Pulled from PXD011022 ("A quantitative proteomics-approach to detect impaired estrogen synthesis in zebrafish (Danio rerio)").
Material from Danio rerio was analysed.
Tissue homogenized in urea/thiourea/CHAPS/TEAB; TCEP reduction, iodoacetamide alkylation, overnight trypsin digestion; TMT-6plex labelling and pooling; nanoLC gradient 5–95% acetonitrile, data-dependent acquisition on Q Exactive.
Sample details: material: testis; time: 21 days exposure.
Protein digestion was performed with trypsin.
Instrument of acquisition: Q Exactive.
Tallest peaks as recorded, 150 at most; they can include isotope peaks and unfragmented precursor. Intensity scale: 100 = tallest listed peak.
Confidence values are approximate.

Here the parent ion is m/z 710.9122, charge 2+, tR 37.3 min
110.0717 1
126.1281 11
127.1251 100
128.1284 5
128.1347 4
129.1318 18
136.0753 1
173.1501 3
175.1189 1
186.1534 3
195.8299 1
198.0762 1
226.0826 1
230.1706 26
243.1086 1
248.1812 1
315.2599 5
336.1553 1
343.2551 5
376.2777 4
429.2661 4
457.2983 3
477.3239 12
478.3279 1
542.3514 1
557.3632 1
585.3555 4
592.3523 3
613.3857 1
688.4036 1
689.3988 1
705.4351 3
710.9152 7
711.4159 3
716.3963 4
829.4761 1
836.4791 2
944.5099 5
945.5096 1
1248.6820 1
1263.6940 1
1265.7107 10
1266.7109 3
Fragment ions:
ion	m/z
reporter	126.1281
reporter	127.1251
reporter	128.1284
reporter	128.1347
reporter	129.1318
whole tag	230.1706
internal NQ	243.1086
a_1	315.2599
b_1	343.2551
y_1	376.2777
b_2	457.2983
y_2	477.3239
y_2 13C	478.3279
a_3	557.3632
b_3	585.3555
y_3	592.3523
y_4-17	688.4036
y_4	705.4351
p^2	710.9152
p^2 13C	711.4159
b_4	716.3963
b_5	829.4761
y_5	836.4791
b_6	944.5099
b_6 13C	945.5096
Match: (+229.16)-INQMLDTK(+229.16) [near certain, 99%]
PTMs: a TMT 6/10/11-plex tag on the N-terminus and a TMT 6/10/11-plex tag on K8; Precursor mass error: -4.4 ppm; Backbone bonds with an ion: 7 of 7; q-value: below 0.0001; Observed mass: 1419.810 Da; Residues whose order the peaks leave open: none